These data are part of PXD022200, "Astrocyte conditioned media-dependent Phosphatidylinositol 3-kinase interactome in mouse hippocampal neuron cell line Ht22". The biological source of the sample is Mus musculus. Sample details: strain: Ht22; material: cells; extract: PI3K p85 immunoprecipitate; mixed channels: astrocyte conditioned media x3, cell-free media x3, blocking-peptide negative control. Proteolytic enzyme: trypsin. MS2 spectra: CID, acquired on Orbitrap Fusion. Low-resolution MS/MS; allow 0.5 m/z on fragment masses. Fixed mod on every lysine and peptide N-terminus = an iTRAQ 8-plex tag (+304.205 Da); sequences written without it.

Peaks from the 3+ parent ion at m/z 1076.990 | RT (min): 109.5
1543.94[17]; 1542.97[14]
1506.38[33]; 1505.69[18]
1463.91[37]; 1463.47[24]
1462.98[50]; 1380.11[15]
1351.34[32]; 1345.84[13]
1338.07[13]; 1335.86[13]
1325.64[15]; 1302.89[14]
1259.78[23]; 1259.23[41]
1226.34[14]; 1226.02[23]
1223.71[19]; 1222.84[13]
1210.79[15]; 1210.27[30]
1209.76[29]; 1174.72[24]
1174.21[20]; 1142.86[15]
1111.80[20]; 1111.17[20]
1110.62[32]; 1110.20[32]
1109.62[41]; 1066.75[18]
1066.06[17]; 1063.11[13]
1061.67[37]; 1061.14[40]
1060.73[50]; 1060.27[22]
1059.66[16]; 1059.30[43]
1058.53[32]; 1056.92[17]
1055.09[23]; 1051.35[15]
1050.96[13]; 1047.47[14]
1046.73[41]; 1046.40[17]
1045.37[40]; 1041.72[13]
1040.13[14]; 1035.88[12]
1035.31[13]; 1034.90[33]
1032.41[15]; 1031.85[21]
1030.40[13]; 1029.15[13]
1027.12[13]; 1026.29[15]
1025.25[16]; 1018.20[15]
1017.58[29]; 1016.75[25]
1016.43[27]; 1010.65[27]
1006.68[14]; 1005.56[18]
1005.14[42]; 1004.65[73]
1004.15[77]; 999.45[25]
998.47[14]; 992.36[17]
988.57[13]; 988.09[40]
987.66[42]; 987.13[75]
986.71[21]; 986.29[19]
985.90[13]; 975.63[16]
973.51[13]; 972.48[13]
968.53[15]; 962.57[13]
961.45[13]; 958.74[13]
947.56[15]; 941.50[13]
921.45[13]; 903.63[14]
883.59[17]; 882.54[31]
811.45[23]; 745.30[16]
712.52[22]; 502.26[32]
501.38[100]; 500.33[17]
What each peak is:
- 712.52: y4
- 811.45: y5 +V
- 882.54: y6 +A
- 1010.65: y7 +Q
- 1109.62: y8 +V
- 1222.84: y9 +I
- 1335.86: y10 +L
- 947.56: b10(2+)
- 1004.15: b11(2+) +L
- 1060.73: b12(2+) +I
- 1110.20: b13(2+) +V
- 1174.21: b14(2+) +Q
- 1209.76: b15(2+) +A
- 1259.23: b16(2+) +V
- 1302.89: b17(2+) +S
- 883.59: y6 13C
Plausible peptides:
#1 KKPAGPSVSELIVQAVSSSK (0.98)
PTMs: only the fixed ones | Monoisotopic mass: 3227.9528 Da | Backbone bonds with an ion: 8 of 19 | From protein: Histone H1.1 (H1-1, P43275) | Protein's organism: Mus musculus